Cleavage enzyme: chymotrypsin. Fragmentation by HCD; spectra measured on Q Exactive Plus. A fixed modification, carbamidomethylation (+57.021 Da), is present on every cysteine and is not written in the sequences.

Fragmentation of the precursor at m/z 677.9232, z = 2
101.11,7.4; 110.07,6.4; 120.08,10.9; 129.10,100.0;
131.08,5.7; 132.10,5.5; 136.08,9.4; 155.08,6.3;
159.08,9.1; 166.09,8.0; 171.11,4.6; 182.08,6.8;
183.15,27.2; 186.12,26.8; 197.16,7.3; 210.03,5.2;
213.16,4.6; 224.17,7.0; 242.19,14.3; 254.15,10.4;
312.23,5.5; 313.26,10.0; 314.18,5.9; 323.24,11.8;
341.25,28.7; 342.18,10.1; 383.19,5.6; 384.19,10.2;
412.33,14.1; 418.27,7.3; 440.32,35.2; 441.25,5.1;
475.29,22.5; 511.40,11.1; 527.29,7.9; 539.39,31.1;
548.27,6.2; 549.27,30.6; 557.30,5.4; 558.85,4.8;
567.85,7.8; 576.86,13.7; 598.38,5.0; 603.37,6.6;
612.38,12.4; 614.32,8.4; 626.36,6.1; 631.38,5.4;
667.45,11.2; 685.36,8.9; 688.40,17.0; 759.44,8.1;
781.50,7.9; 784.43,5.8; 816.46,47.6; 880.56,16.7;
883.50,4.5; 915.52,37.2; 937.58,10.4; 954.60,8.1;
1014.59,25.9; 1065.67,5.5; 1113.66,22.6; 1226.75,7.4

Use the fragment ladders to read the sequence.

A neutral mass of 1353.832 Da follows from the precursor at m/z 677.9232 with charge 2+.

In the y series, reading runs from the C-terminus and begins at water plus a proton (19.018):
y1 132.10: +113.08 = L/I
y? 418.27: +286.17 = an open gap
y? 475.29: +57.02 = G
y? 688.40: +213.11 = tentatively G + R, or N + V, order unknown
y? 759.44: +71.04 = A
y? 816.46: +57.02 = G
y? 915.52: +99.06 = V
y? 1014.59: +99.07 = V
y? 1113.66: +99.07 = V
y? 1226.75: +113.09 = L/I
From: last y ion; to: whole peptide (MH+); difference: 128.09 = K

Here is the b series, read from the N-terminus and starting from a proton (1.007):
b2 242.19: +241.18 = tentatively K + L/I, order unknown
b3 341.25: +99.06 = V
b4 440.32: +99.07 = V
b5 539.39: +99.07 = V
b? 667.45: +128.06 = tentatively Q, or A + G, order unknown
b? 880.56: +213.11 = tentatively G + R, or N + V, order unknown
b? 937.58: +57.02 = G
b? 1065.67: +128.09 = K
From the last b ion to the whole peptide (MH+, less water): 271.16 = an open gap

From b 1065.67, y 132.10 and the neutral mass: 158.08 = tentatively A + S, or G + T, order unknown

Result: KLVVVGA<213.11>GK<158.08>L, incomplete where a mass is shown. Any L could be I.

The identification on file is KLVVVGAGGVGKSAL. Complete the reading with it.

213.11 Da is GGV, whose residues add up to 213.111.
158.08 Da is SA, whose residues add up to 158.069.
The peptide's calculated mass is 1353.834 Da.

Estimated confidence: firm
Annotated peaks: 101.11: a(1) | 131.08: internal-SA-CO | 132.10: y(1) | 159.08: internal-SA | 186.12: internal-GK | 213.16: internal-LV | 224.17: b(2)-H2O | 242.19: b(2) | 312.23: internal-LVV | 313.26: a(3) | 323.24: b(3)-H2O | 341.25: b(3) | 412.33: a(4) | 418.27: y(4) | 440.32: b(4) | 475.29: y(5) | 511.40: a(5) | 539.39: b(5) | 567.85: b(13)-H2O 2+ | 576.86: b(13) 2+ | 603.37: b(14)-H2O 2+ | 612.38: b(14) 2+ | 667.45: b(7) | 688.40: y(8) | 759.44: y(9) | 816.46: y(10) | 880.56: b(10) | 915.52: y(11) | 937.58: b(11) | 1014.59: y(12) | 1065.67: b(12) | 1113.66: y(13) | 1226.75: y(14)